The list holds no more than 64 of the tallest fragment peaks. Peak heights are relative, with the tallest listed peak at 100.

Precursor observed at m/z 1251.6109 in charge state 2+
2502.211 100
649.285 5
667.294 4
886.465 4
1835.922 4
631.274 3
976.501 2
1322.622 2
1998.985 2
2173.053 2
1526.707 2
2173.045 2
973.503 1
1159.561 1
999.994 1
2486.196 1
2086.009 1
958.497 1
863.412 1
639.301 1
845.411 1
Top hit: ESISSYPVLGFYDASPENTQVAK
Chance of being right: 90%
Modifications: none
Theoretical neutral mass: 2501.1962 Da
Backbone bonds with an ion: 10 of 22
Neutral mass: 2501.207 Da
Fragment ions: {"y8": 886.465, "y9": 973.503, "y11": 1159.561, "y12": 1322.622, "y14": 1526.707, "y17": 1835.922, "y18": 1998.985, "y18^2": 999.994, "y19": 2086.009, "y20": 2173.045, "b6": 667.294, "b8": 863.412, "b9": 976.501, "b6-18": 649.285, "b8-18": 845.411, "b9-18": 958.497, "a6": 639.301, "parent": 2502.211}

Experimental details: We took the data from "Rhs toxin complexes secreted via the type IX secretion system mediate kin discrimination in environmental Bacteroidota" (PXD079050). The sample is from Chryseobacterium nematophagum. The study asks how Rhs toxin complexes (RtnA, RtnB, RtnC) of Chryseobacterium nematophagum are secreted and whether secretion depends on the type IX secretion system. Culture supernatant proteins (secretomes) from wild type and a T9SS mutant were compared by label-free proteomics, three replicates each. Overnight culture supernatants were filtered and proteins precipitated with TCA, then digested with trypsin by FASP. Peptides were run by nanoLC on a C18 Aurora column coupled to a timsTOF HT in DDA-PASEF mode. Recorded for this sample: material: culture supernatant (secreted proteins); genotype: wild type; time: overnight culture; extract: TCA precipitation. The protein sample was treated with trypsin for digestion. Note that the instrument was timsTOF HT.